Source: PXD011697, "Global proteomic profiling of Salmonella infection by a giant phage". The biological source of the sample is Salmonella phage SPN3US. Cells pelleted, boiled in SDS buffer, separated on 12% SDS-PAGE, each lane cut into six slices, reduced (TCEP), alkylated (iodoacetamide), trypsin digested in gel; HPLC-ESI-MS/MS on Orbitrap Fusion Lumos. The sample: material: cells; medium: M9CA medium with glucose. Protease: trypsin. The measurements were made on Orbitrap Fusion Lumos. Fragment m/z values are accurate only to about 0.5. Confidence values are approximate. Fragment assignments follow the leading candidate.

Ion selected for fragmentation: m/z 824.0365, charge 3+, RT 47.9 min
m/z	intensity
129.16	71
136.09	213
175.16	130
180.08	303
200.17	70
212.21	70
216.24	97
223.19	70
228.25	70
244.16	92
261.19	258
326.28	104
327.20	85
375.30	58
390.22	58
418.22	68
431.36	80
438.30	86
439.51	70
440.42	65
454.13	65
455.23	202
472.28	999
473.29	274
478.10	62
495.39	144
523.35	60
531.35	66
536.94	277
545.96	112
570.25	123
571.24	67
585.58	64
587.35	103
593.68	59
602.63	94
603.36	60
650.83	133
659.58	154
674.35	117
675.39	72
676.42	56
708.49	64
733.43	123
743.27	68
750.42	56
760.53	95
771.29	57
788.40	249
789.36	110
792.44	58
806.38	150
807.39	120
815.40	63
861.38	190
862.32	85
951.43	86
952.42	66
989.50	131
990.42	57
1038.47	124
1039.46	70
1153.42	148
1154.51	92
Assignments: 472.28 y(4) | 473.29 y(4)+i | 261.19 y(2) or b(2) | 788.40 y(7) | 136.09 Imm-Y | 455.23 y(4)-NH3 | 861.38 b(7) | 659.58 b(11)²⁺ | 1153.42 y(10) | 495.39 b(8)²⁺ | 989.50 b(8) | 1038.47 y(9) | 733.43 b(6) | 570.25 b(5) or y(5)-NH3 | 674.35 y(6) | 545.96 b(9)²⁺ | 789.36 y(7)+i | 587.35 y(5) | 760.53 b(13)²⁺ | 602.63 b(10)²⁺ | 244.16 y(2)-NH3 or b(2)-NH3 | 1154.51 y(10)+i | 951.43 y(8) | 862.32 b(7)+i | 431.36 b(7)²⁺ | 129.16 y(1)-H2O | 952.42 y(8)+i | 375.30 y(3) | 771.29 y(7)-NH3 | 990.42 b(8)+i
Proposed peptides:
1. LM[Oxidation]ATHYQQTNLDSYNSDPNNK, very strong, 99%
Mods: oxidation on M2; Molecular formula: C103H156N30O39S; Monoisotopic mass: 2469.0867 Da; Mass error: +0.4 ppm; Bond coverage: 13 of 20